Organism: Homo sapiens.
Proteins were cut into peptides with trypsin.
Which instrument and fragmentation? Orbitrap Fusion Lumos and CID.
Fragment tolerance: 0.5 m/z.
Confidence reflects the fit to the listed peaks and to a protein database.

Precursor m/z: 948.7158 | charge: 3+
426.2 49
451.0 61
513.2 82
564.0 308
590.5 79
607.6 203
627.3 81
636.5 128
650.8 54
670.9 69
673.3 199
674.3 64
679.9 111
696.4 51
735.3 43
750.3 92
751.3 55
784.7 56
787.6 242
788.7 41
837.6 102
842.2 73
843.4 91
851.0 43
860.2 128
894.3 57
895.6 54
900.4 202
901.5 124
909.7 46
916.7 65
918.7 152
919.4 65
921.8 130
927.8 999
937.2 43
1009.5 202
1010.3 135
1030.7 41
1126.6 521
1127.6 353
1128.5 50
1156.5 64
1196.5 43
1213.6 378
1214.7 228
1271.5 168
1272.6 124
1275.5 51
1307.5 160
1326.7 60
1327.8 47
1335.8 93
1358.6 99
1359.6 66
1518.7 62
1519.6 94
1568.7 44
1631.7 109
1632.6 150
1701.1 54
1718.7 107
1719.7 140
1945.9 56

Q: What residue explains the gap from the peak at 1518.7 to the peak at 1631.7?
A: The gap is 113.0, which matches leucine or isoleucine (L/I), residue mass 113.1.

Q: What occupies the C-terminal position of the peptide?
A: Arginine, symbol R.

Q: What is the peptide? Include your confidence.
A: [TMT6plex]-AC[Carbamidomethyl]EC[Carbamidomethyl]SGDM[Oxidation]DSC[Carbamidomethyl]ISPEGGLC[Carbamidomethyl]SGHGR, probability 0.99

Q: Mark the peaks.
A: 426.2 y4 | 513.2 y5 +S | 673.3 y6 +C[Carbamidomethyl] | 843.4 y8 +GL | 900.4 y9 +G | 451.0 y9^2 | 1126.6 y11 +PE | 1213.6 y12 +S | 607.6 y12^2 | 1326.7 y13 +I | 787.6 y15^2 +SC[Carbamidomethyl] | 918.7 y17^2 +M[Oxidation]D | 590.5 b3 +[TMT6plex]-AC[Carbamidomethyl]E | 750.3 b4 +C[Carbamidomethyl] | 894.3 b6 +SG | 1009.5 b7 +D | 1156.5 b8 +M[Oxidation] | 1271.5 b9 +D | 636.5 b9^2 | 1358.6 b10 +S | 679.9 b10^2 | 1518.7 b11 +C[Carbamidomethyl] | 1631.7 b12 +I | 1718.7 b13 +S | 860.2 b13^2 | 1335.8 b23^2 | 851.0 b13-H2O^2 | 564.0 y16^3 or y11^2 | 674.3 y6+i | 751.3 b4+i | 901.5 y9+i | 1010.3 b7+i | 1127.6 y11+i | 1214.7 y12+i | 1327.8 y13+i | 1359.6 b10+i | 1719.7 b13+i

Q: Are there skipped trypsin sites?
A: No site was missed.